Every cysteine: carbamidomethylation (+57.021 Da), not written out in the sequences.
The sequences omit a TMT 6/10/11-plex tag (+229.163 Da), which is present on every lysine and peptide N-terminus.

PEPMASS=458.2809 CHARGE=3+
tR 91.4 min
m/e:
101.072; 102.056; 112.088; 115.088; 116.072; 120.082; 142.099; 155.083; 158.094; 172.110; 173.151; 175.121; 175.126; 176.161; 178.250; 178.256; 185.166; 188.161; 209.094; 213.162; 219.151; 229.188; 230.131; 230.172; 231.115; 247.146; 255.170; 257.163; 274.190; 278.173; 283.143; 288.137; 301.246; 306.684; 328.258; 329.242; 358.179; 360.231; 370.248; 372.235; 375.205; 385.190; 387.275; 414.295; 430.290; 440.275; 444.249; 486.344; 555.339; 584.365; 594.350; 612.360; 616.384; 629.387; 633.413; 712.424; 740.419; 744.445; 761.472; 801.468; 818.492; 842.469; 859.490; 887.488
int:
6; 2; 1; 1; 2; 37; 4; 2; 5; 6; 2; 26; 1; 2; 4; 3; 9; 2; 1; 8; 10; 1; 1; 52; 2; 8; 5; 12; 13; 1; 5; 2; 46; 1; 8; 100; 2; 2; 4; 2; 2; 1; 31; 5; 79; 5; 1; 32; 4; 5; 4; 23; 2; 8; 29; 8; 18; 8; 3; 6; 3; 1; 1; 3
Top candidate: VEPGQFVIVR
Confidence in the match: 99%
Mods: only the fixed ones; Chemical formula: C61[13C]4H106N15[15N]O16; Calculated mass: 1371.8077 Da; Precursor error: +9.6 ppm; Matched intensity: 90%; Bonds covered: 8 of 9; Source protein: Oxidoreductase FAD/NAD(P)-binding domain protein (Dhaf_3502, B8FQ59); Organism: Desulfitobacterium hafniense; Order not shown by the fragments: E2-P3
Matched peaks: 101.072 Imm-Q | 102.056 Imm-E | 112.088 Imm-R-17 | 120.082 Imm-F | 155.083 int. PG | 158.094 y1-17 | 175.121 y1 | 185.166 int. VI-28 | 213.162 int. VI | 219.151 int. FV-28 | 230.172 whole tag | 247.146 int. FV | 257.163 y2-17 | 274.190 y2 | 283.143 int. PGQ | 301.246 a1 | 329.242 b1 | 360.231 int. FVI | 370.248 y3-17 | 375.205 int. QFV | 387.275 y3 | 430.290 a2 | 440.275 b2-18 | 486.344 y4 | 555.339 b3 | 584.365 a4 | 594.350 b4-18 | 612.360 b4 | 616.384 y5-17 | 633.413 y5 | 712.424 a5 | 740.419 b5 | 744.445 y6-17 | 761.472 y6 | 801.468 y7-17 | 818.492 y7 | 859.490 a6 | 887.488 b6

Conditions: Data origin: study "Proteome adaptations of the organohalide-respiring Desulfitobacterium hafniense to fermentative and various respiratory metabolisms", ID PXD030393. Sampled organism(s): Desulfitobacterium hafniense DCB-2. Sample details: strain: DCB-2; material: cells; extract: OFF-Gel peptide fraction; fraction: 08. Peptides were generated by digestion with trypsin. Note that the data were acquired on Orbitrap Fusion Lumos with HCD fragmentation.